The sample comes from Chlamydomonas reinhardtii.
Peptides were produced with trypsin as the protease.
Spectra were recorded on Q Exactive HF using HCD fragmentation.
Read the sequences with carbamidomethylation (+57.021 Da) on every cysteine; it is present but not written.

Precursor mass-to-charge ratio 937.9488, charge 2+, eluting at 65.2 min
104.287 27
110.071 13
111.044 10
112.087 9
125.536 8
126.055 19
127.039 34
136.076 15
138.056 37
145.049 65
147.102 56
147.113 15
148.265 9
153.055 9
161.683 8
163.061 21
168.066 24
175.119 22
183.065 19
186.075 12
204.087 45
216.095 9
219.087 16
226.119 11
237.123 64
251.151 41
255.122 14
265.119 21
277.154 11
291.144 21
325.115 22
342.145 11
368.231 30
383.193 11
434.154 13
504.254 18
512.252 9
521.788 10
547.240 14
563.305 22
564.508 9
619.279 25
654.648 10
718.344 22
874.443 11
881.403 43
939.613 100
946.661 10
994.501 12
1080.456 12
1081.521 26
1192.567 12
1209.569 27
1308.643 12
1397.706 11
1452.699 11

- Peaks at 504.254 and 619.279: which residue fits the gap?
  They sit 115.025 apart, and that matches aspartate (D) (residue mass 115.027).

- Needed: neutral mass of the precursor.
  Multiplying (m/z − 1.00728) by 2 gives a neutral mass of 1873.883 Da.

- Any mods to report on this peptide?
  No, nothing to report.

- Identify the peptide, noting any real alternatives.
  TYTGGSVQSIYVDNTNR
Conf.: confident, 99%

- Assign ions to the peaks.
  Imm-R-NH3 = 112.087; Imm-Y = 136.076; y1 = 175.119; a2 = 237.123; b2 = 265.119; y4 = 504.254; y5 = 619.279; y6 = 718.344; b9 = 881.403; b10 = 994.501; y9 = 1081.521; y10-NH3 = 1192.567; y10 = 1209.569; y11 = 1308.643; y13 = 1452.699

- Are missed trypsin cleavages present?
  Count: 0.